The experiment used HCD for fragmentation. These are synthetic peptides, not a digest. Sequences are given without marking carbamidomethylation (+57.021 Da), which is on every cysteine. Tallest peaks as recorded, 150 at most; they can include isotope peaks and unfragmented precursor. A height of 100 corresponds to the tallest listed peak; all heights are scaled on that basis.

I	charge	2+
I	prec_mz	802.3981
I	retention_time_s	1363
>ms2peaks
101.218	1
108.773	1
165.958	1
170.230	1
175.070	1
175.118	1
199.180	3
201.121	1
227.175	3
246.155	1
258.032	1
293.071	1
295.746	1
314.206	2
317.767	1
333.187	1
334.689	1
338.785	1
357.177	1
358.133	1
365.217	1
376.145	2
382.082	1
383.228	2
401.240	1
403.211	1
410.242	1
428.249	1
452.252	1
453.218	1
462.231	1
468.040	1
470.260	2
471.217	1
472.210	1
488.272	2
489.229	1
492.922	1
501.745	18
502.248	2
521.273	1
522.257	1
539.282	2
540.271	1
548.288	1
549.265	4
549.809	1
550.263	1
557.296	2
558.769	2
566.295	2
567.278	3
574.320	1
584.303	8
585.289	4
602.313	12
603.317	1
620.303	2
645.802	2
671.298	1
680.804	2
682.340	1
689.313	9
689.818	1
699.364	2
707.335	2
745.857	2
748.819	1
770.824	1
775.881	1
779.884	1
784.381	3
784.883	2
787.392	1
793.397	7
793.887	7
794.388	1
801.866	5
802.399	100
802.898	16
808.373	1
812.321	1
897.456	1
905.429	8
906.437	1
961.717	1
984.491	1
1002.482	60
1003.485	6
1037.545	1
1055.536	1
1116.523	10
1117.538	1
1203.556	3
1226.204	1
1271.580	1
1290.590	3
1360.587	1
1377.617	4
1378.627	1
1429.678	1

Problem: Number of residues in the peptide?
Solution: The peptide has 16 residues.

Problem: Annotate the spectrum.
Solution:
  175.118 y1 +R
  246.155 y2 +A
  333.187 y3 +S
  462.231 y4 +E
  549.265 y5 +S
  620.303 y6 +A
  707.335 y7 +S
  808.373 y8 +T
  905.429 y9 +P
  453.218 y9++
  1002.482 y10 +P
  501.745 y10++
  1116.523 y11 +N
  558.769 y11++
  1203.556 y12 +S
  1290.590 y13 +S
  645.802 y13++
  1377.617 y14 +S
  689.313 y14++
  745.857 y15++ +L
  227.175 b2 +LL
  314.206 b3 +S
  401.240 b4 +S
  488.272 b5 +S
  602.313 b6 +N
  699.364 b7 +P
  897.456 b9 +PT
  984.491 b10 +S
  1055.536 b11 +A
  1429.678 b15
  1360.587 y14-NH3
  680.804 y14-NH3++
  383.228 b4-H2O
  470.260 b5-H2O
  584.303 b6-H2O
  585.289 b6-NH3
  682.340 b7-NH3
  199.180 a2
  574.320 a6
  793.397 parent-H2O++
  793.887 parent-NH3++
  802.399 parent++
  175.070 SS internal
  201.121 LS internal
  357.177 PTSA internal
  376.145 SSSN internal
  502.248 y10++ M+1
  550.263 y5 M+1
  603.317 b6 M+1
  689.818 y14++ M+1
  794.388 parent-NH3++ M+1
  802.898 parent++ M+1
  906.437 y9 M+1
  1003.485 y10 M+1
  1378.627 y14 M+1

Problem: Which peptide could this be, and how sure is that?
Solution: LLSSSNPPTSASESAR
Confidence: 99%

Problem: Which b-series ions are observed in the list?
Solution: b2, b3, b4, b5, b6, b7, b9, b10, b11 and b15.

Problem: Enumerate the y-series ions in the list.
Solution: y1, y2, y3, y4, y5, y6, y7, y8, y9, y10, y11, y12, y13, y14 and y15.